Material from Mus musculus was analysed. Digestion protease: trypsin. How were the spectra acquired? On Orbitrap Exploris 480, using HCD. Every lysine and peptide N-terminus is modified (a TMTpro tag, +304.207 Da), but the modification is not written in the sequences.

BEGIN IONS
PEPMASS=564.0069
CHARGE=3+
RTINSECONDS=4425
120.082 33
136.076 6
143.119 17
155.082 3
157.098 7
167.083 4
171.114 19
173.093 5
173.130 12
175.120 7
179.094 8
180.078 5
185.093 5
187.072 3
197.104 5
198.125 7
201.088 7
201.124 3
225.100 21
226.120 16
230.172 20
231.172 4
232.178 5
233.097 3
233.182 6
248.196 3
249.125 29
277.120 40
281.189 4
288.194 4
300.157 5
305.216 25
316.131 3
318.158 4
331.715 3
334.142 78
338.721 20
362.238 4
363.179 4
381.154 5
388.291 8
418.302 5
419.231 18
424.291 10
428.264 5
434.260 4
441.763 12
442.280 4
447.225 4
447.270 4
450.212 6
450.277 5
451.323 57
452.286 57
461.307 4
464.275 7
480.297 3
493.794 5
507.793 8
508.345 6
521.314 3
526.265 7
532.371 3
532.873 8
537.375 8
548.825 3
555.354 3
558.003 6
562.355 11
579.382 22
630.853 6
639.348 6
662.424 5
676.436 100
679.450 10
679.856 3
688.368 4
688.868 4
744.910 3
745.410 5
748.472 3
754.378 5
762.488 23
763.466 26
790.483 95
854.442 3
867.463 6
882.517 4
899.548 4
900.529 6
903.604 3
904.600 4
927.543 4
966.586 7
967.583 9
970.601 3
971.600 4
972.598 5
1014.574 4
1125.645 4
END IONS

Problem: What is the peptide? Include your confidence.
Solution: FLPQHSPQK
Assignment confidence: confident, 99%

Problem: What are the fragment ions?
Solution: y1 451.323; y2 579.382; y3 676.436; y3++ 338.721; y4 763.466; y5 900.529; y7 1125.645; b1 452.286; b3 662.424; b4 790.483; b5 927.543; b5++ 464.275; b6 1014.574; b6++ 507.793; y2-NH3 562.355; y5-H2O 882.517; y5-H2O++ 441.763; a1 424.291; a2 537.375; a4 762.488; a5 899.548; parent-H2O+++ 558.003; internal-SP-CO 157.098; internal-SP-H2O 167.083; internal-SP 185.093; internal-HS-CO 197.104; internal-PQ-CO 198.125; internal-HS 225.100; internal-PQ 226.120; internal-PQH 363.179; internal-PQHS 450.212; immonium F 120.082; tag ion 305.216